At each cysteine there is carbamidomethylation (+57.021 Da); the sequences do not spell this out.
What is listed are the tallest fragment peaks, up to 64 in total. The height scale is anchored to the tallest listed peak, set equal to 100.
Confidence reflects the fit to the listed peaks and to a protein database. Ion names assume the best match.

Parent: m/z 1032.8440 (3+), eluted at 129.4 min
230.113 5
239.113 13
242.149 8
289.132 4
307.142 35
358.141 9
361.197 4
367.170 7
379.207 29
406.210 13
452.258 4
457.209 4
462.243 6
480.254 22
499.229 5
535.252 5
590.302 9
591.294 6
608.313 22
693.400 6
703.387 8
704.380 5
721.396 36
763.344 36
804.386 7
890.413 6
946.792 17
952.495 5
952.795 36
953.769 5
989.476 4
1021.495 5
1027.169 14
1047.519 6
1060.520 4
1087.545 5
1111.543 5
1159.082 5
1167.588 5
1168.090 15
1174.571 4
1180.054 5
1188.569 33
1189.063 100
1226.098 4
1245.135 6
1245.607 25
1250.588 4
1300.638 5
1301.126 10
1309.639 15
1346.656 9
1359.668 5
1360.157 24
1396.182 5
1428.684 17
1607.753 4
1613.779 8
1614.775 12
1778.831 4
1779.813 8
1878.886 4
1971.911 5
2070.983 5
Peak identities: 307.142: y2 | 406.210: y3 | 535.252: y4 | 763.344: y6 | 1250.588: y10 | 1607.753: y13 | 804.386: y13^2+ | 1778.831: y15 | 1188.569: y20^2+ | 1359.668: y23^2+ | 242.149: b2 | 379.207: b3 | 480.254: b4 | 608.313: b5 | 721.396: b6 | 1167.588: b20^2+ | 289.132: y2-H2O | 1180.054: y20-NH3^2+ | 462.243: b4-H2O | 590.302: b5-H2O | 703.387: b6-H2O | 1159.082: b20-NH3^2+ | 452.258: a4 | 693.400: a6 | 1027.169: precursor-NH3^3+ | 230.113: int TQ | 239.113: int HT | 358.141: int PME | 367.170: int QHT | 457.209: int PMEV | 499.229: int QLPC
Potential peptides: {"IQHTQLPCLQVGNSNRPNYLPMEVCK": "90%"}
Monoisotopic mass: 3095.5103 Da
Precursor mass error: -0.0 ppm
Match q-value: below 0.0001
Stretches of unproven order: I1-Q2, P7-V11, G12-N13, S14-R16, P17-L20, P21-M22, C25-K26

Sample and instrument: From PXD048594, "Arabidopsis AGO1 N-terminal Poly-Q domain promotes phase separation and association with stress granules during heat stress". The specimen is from Arabidopsis thaliana. Recorded for this sample: material: seedlings, GFP immunoprecipitate. The protease used was trypsin. Mass spectrometer used: Q Exactive Plus.